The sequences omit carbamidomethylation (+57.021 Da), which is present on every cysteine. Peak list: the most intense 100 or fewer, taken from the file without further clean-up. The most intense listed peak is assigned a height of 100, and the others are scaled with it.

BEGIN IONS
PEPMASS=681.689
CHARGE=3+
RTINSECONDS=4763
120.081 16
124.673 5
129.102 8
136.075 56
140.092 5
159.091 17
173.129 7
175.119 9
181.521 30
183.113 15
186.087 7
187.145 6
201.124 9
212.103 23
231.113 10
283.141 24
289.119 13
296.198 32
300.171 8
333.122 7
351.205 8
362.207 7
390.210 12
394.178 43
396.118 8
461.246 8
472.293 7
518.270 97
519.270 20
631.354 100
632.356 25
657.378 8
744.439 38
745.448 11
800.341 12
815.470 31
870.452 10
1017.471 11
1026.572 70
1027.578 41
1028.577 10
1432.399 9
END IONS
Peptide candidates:
1. VTLWGQGQM[+15.9949]PNALLGASQR: 0.99
Chemical formula: C88H143N27O27S
Intensity explained: 71%
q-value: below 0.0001
From protein: Transmembrane protein (TGME49_253370, S8GTD8)
Location: 1331-1349
Species: Toxoplasma gondii
Neutral mass: 2042.045 Da
Order not fixed by the main ion series: V1-T2, L3-Q8, P10-N11, S17-Q18
Ions assigned:
  175.119 y1
  390.210 y3
  461.246 y4
  518.270 y5
  631.354 y6
  744.439 y7
  815.470 y8
  1026.572 y10
  201.124 b2
  870.452 b8
  183.113 b2-H2O
  296.198 b3-H2O
  173.129 a2
  186.087 internal GQ
  212.103 internal PN
  283.141 internal PNA
  300.171 internal LW
  333.122 internal GQM[+15.9949]
  159.091 imm. W
  519.270 y5 M+1
  632.356 y6 M+1
  745.448 y7 M+1
  1027.578 y10 M+1
  1028.577 y10 M+2

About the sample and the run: Origin (species): Toxoplasma gondii ME49. Digest: trypsin. Acquisition was done on Orbitrap Eclipse.